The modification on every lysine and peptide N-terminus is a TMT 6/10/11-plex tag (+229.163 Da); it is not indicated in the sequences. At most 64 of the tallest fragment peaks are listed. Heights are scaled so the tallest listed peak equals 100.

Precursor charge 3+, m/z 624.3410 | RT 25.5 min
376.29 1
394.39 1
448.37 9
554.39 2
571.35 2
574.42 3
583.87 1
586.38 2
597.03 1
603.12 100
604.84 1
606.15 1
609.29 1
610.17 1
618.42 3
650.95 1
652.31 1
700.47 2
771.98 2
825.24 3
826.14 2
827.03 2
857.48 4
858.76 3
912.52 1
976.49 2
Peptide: VLEEM[Oxidation]ESRFEK
Certainty: 0.90
PTMs: oxidation on M5; Elemental formula: C76[13C]8H137N17[15N]2O26S; Theoretical neutral mass: 1869.9912 Da; Precursor error: +5.3 ppm; Intensity explained: 10%; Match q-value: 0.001; Protein's organism: Homo sapiens; Precursor neutral mass: 1870.001 Da; Residues the ladder does not order: V1-E6, S7-K11
Assignments: y5++ (448.37) | b6 (976.49) | b3-NH3 (554.39) | prec-H2O+++ (618.42)

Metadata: Sample organism: Homo sapiens. Protease for the digest: trypsin. Acquisition: CID on Orbitrap Fusion Lumos. MS2 resolution: low (0.5 m/z tolerance).